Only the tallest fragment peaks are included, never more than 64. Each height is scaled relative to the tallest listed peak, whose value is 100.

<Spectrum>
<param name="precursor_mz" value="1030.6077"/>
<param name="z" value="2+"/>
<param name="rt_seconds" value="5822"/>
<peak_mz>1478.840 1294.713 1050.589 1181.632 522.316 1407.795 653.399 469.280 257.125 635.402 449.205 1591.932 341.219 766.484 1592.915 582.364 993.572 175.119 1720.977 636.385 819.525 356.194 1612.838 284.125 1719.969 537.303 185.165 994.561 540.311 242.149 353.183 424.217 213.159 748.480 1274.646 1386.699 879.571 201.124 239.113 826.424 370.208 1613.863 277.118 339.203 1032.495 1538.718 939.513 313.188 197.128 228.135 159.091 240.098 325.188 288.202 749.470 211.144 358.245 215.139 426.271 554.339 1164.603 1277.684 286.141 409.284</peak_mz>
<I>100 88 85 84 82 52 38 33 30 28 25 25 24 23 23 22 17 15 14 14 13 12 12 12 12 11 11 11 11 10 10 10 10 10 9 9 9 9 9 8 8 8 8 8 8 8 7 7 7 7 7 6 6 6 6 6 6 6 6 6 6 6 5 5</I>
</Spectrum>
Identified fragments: 175.119 y1, 185.165 a2, 211.144 internal LP, 213.159 b2, 228.135 internal VQ, 242.149 internal QI, 257.125 internal QQ, 288.202 y2, 313.188 internal QIA, 341.219 b3, 356.194 internal VQQ, 370.208 internal QQI, 426.271 internal QIAI, 469.280 b4, 522.316 y4, 582.364 b5, 635.402 y5, 653.399 b6, 748.480 y6, 749.470 b7-NH3, 766.484 b7, 819.525 y7, 879.571 b8, 993.572 y8, 1050.589 y9, 1164.603 y10-NH3, 1181.632 y10, 1277.684 y11-NH3, 1294.713 y11, 1407.795 y12, 1478.840 y13, 1591.932 y14, 1719.969 y15, 1720.977 y15 isotope
Best candidate: IVQQIAILMGC(+71.04)AILPHLR
ID confidence: 75%
Next best: none
Neutral mass: 2059.201 Da

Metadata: The sample analysed here came from Homo sapiens. Experimental condition: material: cells; extract: anti-Flag immunoprecipitation. The digest was prepared with trypsin. The instrument was Q Exactive HF, and the fragmentation method was HCD.